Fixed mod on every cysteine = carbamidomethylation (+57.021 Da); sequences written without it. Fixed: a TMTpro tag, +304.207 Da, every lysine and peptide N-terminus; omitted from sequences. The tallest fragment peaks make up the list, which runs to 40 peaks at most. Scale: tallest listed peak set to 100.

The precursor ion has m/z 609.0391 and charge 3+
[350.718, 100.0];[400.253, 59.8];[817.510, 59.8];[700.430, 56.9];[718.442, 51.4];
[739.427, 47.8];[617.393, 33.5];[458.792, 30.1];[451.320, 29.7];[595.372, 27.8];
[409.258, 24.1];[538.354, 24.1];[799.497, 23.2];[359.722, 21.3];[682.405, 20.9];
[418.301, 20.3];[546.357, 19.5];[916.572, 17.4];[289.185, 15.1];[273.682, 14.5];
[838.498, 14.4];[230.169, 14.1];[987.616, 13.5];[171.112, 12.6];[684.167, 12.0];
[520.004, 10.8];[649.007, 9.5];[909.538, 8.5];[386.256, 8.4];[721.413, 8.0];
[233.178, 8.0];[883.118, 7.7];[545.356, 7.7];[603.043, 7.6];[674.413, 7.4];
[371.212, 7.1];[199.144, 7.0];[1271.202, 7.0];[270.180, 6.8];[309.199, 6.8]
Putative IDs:
#1 LQATVVAVGSGSK (99%)
Intensity explained: 59%
Cleavages seen: 12 of 12
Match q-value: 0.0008
Protein's organism: Homo sapiens
Annotation:
[350.718, 100.0] unknown;[400.253, 59.8] unknown;[817.510, 59.8] b5;[700.430, 56.9] b4-18;[718.442, 51.4] b4;
[739.427, 47.8] y5;[617.393, 33.5] b3;[458.792, 30.1] unknown;[451.320, 29.7] y1;[595.372, 27.8] y3;
[409.258, 24.1] unknown;[538.354, 24.1] y2;[799.497, 23.2] b5-18;[359.722, 21.3] unknown;[682.405, 20.9] y4;
[418.301, 20.3] b1;[546.357, 19.5] b2;[916.572, 17.4] b6;[289.185, 15.1] y3-18^2;[273.682, 14.5] unknown;
[838.498, 14.4] y6;[230.169, 14.1] unknown;[987.616, 13.5] b7;[171.112, 12.6] internal VA;[684.167, 12.0] unknown;
[520.004, 10.8] unknown;[649.007, 9.5] unknown;[909.538, 8.5] y7;[386.256, 8.4] unknown;[721.413, 8.0] y5-18;
[233.178, 8.0] unknown;[883.118, 7.7] unknown;[545.356, 7.7] unknown;[603.043, 7.6] unknown;[674.413, 7.4] unknown;
[371.212, 7.1] unknown;[199.144, 7.0] internal VV;[1271.202, 7.0] unknown;[270.180, 6.8] internal VVA;[309.199, 6.8] unknown

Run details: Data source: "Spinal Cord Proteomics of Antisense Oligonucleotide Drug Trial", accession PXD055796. The origin of the sample is Homo sapiens. Proteins were digested with trypsin. Measured on Orbitrap Astral (HCD).